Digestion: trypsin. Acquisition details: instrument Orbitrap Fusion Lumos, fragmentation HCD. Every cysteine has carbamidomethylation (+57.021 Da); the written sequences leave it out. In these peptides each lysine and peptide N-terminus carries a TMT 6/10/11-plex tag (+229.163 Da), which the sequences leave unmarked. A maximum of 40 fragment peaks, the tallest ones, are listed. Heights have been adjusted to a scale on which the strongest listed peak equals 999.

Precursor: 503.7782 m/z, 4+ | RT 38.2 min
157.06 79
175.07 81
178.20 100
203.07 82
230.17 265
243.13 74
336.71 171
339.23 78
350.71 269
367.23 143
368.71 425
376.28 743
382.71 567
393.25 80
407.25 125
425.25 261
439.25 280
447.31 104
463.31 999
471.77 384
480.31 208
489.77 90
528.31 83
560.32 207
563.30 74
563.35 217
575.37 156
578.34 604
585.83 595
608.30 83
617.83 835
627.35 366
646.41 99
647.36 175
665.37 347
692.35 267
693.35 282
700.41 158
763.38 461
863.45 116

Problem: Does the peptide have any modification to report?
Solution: Yes; oxidation on M3.

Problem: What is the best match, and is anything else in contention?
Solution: HLM[+15.9949]HLELDISDSK - 99%

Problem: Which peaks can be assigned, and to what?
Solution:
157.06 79 ?
175.07 81 internal-SD-CO
178.20 100 ?
203.07 82 internal-SD
230.17 265 whole tag
243.13 74 internal-LE
336.71 171 ?
339.23 78 a1
350.71 269 ?
367.23 143 b1
368.71 425 ?
376.28 743 y1
382.71 567 b4 2+
393.25 80 ?
407.25 125 ?
425.25 261 ?
439.25 280 b5 2+
447.31 104 ?
463.31 999 y2
471.77 384 ?
480.31 208 b2
489.77 90 ?
528.31 83 ?
560.32 207 ?
563.30 74 ?
563.35 217 b3-CH4SO
575.37 156 ?
578.34 604 y3
585.83 595 ?
608.30 83 ?
617.83 835 b8 2+
627.35 366 b3
646.41 99 ?
647.36 175 y4-H2O
665.37 347 y4
692.35 267 ?
693.35 282 ?
700.41 158 b4-CH4SO
763.38 461 ?
863.45 116 ?
Looks chimeric with: GFEEAVAAGAK (3+, m/z 503.29): y2 447.31, b3 563.30, y4 575.37, y5 646.41, b4 692.35, b5 763.38